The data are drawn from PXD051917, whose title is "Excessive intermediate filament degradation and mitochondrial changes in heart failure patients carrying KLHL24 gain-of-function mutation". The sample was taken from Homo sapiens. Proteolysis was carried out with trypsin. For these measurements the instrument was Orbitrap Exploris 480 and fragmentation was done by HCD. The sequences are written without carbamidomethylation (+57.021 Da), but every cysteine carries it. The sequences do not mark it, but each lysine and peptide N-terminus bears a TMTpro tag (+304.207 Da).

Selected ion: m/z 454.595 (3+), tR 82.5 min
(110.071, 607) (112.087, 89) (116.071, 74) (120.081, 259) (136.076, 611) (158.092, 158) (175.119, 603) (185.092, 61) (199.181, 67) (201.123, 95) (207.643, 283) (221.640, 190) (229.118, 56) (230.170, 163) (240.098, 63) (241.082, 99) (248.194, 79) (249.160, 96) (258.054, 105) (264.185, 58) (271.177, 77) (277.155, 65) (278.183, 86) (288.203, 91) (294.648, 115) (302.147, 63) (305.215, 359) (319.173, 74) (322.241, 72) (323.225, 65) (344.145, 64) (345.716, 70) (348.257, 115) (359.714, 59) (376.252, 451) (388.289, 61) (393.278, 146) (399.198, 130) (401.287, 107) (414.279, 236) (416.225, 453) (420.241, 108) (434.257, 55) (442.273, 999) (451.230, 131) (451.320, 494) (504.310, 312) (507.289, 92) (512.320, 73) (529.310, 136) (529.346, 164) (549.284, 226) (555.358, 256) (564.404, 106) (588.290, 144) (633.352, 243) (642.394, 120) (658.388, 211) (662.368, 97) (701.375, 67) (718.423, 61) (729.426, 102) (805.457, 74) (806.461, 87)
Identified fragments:
| m/z | ion |
|---|---|
| 175.119 | y1 +R |
| 288.203 | y2 +L |
| 401.287 | y3 +L |
| 529.346 | y4 +Q |
| 658.388 | y5 +E |
| 729.426 | y6 +A |
| 376.252 | b1 +A |
| 504.310 | b2 +Q |
| 633.352 | b3 +E |
| 158.092 | y1-NH3 |
| 271.177 | y2-NH3 |
| 512.320 | y4-NH3 |
| 348.257 | a1 |
| 112.087 | imm. R-NH3 |
| 305.215 | cleaved tag |
Top candidate: AQEAEQLLR
Est. probability: 0.99
Mods: only the fixed ones | Calculated mass: 1360.7635 Da | Explained intensity: 28% | Bonds covered: 8 of 8 | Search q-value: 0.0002 | From protein: Laminin subunit beta-2 (LAMB2, P55268) | Neutral mass: 1360.763 Da
Probably mixed in: HIYLLPSGR (3+, m/z 453.94): y3 319.173, y4 416.225, y5 529.310, b2 555.358, y6 642.394, b3 718.423, y7 805.457